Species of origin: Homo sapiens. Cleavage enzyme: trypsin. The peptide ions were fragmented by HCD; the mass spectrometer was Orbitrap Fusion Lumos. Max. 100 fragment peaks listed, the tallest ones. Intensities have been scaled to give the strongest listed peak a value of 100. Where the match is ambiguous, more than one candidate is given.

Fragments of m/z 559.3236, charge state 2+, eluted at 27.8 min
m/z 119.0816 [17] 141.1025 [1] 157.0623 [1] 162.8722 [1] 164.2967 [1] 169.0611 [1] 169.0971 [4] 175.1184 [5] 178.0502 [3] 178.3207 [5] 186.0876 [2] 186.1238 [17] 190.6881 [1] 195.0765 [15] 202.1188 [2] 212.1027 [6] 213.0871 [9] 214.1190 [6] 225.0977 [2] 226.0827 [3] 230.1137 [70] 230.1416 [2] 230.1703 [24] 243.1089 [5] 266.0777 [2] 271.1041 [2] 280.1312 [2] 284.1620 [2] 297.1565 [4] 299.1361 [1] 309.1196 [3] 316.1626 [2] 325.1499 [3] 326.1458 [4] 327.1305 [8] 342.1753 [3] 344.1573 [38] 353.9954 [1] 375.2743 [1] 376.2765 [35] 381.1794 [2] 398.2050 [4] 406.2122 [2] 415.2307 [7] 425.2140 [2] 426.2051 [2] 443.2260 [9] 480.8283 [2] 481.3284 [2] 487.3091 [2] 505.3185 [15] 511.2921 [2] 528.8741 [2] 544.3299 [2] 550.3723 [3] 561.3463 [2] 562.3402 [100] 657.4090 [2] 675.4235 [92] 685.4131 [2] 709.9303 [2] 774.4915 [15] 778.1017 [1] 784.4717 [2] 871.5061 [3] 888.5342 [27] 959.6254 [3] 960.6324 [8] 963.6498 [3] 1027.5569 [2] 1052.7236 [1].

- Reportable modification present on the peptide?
  Yes - a TMT 6/10/11-plex tag on K8.

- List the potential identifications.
  TQNVLGEK(+229.16)
Chance of being right: 99%

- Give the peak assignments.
  m/z 186.12: internal-NV-CO
m/z 202.12: a2
m/z 212.10: b2-H2O
m/z 213.09: b2-NH3
m/z 214.12: internal-NV
m/z 230.11: b2
m/z 230.17: cleaved tag
m/z 243.11: internal-QN
m/z 316.16: a3
m/z 326.15: b3-H2O
m/z 327.13: b3-NH3
m/z 342.18: internal-QNV
m/z 344.16: b3
m/z 376.28: y1
m/z 415.23: a4
m/z 425.21: b4-H2O
m/z 443.23: b4
m/z 487.31: y2-H2O
m/z 505.32: y2
m/z 544.33: y3-H2O
m/z 562.34: y3
m/z 657.41: y4-H2O
m/z 675.42: y4
m/z 774.49: y5
m/z 871.51: y6-NH3
m/z 888.53: y6

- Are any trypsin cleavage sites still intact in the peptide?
  It has none.

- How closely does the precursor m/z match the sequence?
  theoretical_mz=559.3244; error=-1.4 ppm.

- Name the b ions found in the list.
  b2, b3 and b4.

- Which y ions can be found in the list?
  y1, y2, y3, y4, y5 and y6.